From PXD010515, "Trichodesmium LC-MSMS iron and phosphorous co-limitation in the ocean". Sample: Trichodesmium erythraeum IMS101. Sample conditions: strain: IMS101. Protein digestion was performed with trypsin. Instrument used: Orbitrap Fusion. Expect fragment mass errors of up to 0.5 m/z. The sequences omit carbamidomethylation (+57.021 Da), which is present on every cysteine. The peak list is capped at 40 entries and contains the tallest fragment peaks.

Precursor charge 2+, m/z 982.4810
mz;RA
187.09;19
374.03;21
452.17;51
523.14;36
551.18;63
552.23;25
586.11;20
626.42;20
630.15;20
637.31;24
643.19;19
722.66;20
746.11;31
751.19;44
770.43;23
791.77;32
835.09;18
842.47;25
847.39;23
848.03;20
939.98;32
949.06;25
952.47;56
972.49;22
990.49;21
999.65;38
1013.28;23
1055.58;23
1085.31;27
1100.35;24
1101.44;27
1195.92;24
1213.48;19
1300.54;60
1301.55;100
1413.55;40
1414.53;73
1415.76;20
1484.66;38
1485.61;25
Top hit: DINHALSIETTTSGYWR, 0.90
Chemical formula: C86H130N24O29
Matched intensity: 35%
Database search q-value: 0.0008
Precursor neutral mass: 1962.947 Da
Annotated peaks: 551.18 [b5+]; 1300.54 [y11+]; 452.17 [a4+]; 751.19 [b7+]; 1413.55 [y12+]; 1484.66 [y13+]; 523.14 [a5+]; 1485.61 [y13+ 13C]; 552.23 [b5+ 13C]; 1100.35 [y9+]; 847.39 [b8-NH3+]; 1213.48 [y10+]